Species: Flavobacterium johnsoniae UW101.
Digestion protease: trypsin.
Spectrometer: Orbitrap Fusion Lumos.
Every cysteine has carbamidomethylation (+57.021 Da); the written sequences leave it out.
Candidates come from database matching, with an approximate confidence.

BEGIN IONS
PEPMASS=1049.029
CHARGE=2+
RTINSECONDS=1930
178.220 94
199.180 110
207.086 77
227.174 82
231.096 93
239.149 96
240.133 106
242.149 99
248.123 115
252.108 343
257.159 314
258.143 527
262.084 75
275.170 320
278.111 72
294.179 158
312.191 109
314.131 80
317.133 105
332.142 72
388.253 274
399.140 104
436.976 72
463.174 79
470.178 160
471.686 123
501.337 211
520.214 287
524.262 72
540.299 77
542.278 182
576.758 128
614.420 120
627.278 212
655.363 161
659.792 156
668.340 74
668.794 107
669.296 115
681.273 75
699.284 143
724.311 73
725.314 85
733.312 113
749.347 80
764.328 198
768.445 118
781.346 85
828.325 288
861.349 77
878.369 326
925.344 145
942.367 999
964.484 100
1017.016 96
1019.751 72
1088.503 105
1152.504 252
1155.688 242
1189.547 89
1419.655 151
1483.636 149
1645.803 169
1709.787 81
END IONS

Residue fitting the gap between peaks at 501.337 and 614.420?
It works out to 113.083, which fits leucine or isoleucine (L/I) (residue mass 113.084).

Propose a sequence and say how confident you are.
HNM(ox)ATQENPLTTEILIQK
Probability correct: 99%
Next best: none

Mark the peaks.
y2 275.170, y3 388.253, y4 501.337, y5 614.420, y10 1155.688, b2 252.108, b3 399.140, b4 470.178, b6 699.284, b7 828.325, b8 942.367, b9++ 520.214, b10 1152.504, b10++ 576.758, b11++ 627.278, b13 1483.636, y2-H2O 257.159, y2-NH3 258.143, b6-H2O 681.273, b7-CH4SO 764.328, b8-CH4SO 878.369, b8-NH3 925.344, b10-CH4SO 1088.503, b11-CH4SO 1189.547, b12-H2O++ 668.794, b13-H2O++ 733.312, b15-CH4SO 1645.803, internal IL-CO 199.180, internal IL 227.174, internal TE 231.096, internal IQ 242.149, internal NM(ox) 262.084, internal PLT-H2O 294.179, internal PLT 312.191, internal TTE-H2O 314.131, internal TTE 332.142, internal PLTTE 542.278, internal PLTTEI 655.363, b12-H2O++ isotope 669.296